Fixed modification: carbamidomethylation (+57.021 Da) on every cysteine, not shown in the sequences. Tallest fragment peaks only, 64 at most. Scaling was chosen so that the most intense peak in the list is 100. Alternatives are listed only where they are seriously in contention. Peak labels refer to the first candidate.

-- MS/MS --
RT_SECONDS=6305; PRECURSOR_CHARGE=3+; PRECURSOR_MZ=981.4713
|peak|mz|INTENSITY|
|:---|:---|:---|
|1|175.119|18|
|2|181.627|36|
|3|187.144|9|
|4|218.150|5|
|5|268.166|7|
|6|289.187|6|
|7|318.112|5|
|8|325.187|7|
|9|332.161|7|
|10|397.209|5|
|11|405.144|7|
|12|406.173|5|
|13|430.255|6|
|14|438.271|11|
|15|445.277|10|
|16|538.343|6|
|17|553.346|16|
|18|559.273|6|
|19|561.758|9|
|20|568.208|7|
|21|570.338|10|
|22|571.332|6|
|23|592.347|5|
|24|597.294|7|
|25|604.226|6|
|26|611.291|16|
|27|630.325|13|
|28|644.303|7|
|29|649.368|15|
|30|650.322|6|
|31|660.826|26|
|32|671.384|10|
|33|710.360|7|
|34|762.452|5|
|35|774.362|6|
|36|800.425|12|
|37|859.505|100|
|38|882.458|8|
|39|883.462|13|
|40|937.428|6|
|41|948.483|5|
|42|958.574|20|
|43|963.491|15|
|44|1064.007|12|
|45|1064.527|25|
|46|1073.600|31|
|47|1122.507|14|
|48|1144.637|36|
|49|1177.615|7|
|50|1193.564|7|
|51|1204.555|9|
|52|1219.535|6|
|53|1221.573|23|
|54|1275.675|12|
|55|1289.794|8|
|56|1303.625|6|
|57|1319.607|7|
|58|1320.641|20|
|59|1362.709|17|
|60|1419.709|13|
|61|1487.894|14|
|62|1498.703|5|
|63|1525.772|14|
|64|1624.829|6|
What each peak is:
y1: 175.119
b3: 406.173
y5: 570.338
y6: 671.384
y7: 800.425
y8: 963.491
y9: 1064.527
y10: 1177.615
b10: 1219.535
Match: YNQPFEDDPLVQMSTLTYETPQGLR, probability 0.90
PTMs: none; Elemental formula: C130H196N32O44S; Calculated mass: 2941.3804 Da; Mass error: +4.0 ppm; Bond coverage: 9 of 24; Order not shown by the fragments: Y1-Q3, P4-L10, V11-T15, P21-L24
Looks chimeric with: ITENTSQYQGVVVYSMADVPLGFGVAAK (3+), giving y2 218.150, y3 289.187, y5 445.277, b5 559.273, y6 592.347, y7 649.368, y8 762.452, b7 774.362, y9 859.505, b8 937.428, y10 958.574, y11 1073.600, b10 1122.507, y12 1144.637, b11 1221.573, y13 1275.675, b12 1320.641, y14 1362.709, b13 1419.709, y15 1525.772

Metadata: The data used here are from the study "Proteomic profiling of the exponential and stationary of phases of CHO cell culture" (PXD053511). The sample is from Cricetulus griseus. Sample conditions: strain: CHO-K1GS (non-antibody producing); material: cell pellet; medium: CD FortiCHO with 4 mM L-glutamine; treatment: cycloheximide before harvest; dose: 100 µg/ml for 5 min; time: 96 h (exponential phase). The proteins had been digested by trypsin. Instrument used: Orbitrap Eclipse. Fragmentation used: HCD.